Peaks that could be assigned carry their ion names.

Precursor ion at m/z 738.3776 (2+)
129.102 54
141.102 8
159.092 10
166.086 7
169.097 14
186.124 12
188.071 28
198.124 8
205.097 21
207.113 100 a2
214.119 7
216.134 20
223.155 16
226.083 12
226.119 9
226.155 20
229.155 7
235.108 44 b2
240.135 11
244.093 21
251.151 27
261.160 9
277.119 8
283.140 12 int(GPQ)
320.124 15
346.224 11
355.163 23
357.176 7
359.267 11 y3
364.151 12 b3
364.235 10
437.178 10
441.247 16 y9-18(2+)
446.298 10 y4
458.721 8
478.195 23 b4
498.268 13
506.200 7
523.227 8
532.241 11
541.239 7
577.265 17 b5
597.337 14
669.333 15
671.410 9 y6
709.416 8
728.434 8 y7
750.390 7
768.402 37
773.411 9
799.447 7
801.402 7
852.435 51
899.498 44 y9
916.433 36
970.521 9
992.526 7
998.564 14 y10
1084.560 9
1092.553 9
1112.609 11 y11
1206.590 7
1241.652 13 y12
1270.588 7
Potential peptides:
- SFENVGNGPQSKVL - firm
Modifications: none
Chemical formula: C64H102N18O22
Precursor error: -0.7 ppm
Matched intensity: 33%
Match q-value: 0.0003
From protein: Dolichyl-diphosphooligosaccharide--protein glycosyltransferase subunit 1 (ribo-1, Q9GZH4)
Protein's organism: Caenorhabditis elegans
Measured neutral mass: 1474.741 Da

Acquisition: The sample was taken from Caenorhabditis elegans. Sample details: strain: syp-4::ha(ie29); gfp::cosa-1(meIs8); genotype: HA-tagged SYP-4, GFP-tagged COSA-1; material: meiotic nuclei from germline; time: young adult (48 hours after L1); medium: peptone-enriched nematode growth medium with E. coli OP50; treatment: bait: anti-HA antibody (SYP-4::HA); extract: anti-HA immunoprecipitation, in-gel digestion. The digest was prepared with chymotrypsin.